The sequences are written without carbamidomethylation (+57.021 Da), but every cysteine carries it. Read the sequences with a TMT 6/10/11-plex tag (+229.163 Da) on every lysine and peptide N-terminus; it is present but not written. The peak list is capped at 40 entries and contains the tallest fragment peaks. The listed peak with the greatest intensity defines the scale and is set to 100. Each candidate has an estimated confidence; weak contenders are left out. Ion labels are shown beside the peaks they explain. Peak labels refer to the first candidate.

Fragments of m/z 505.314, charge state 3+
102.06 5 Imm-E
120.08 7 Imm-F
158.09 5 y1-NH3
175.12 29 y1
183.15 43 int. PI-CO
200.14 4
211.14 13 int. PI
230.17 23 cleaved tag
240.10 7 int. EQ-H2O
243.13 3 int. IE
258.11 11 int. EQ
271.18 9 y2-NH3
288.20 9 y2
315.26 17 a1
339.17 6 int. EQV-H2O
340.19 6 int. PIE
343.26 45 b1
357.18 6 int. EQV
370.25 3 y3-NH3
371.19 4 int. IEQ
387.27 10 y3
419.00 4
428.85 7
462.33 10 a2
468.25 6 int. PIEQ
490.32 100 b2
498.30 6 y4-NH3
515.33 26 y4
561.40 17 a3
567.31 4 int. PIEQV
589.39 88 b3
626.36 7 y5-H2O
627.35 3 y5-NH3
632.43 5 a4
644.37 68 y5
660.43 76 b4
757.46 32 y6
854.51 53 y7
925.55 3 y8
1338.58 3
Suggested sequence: IFVAPIEQVIR, probability 99%
Modified residues: only the fixed ones | Theoretical neutral mass: 1512.9231 Da | Bond coverage: 10 of 10 | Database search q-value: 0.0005 | Protein match: Nitrogen regulatory protein PII (glnK, Q0KEV0) | Taxon: Cupriavidus necator | Measured neutral mass: 1512.920 Da

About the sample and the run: The sample material stems from Cupriavidus necator H16. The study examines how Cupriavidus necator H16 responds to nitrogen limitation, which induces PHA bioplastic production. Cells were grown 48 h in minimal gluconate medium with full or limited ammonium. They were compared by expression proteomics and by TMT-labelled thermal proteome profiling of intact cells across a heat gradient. Experimental condition: strain: H16; material: cells. Digest: trypsin. MS used: Q Exactive. Processing: isotope clusters collapsed and converted to charge 1; other peaks left as measured.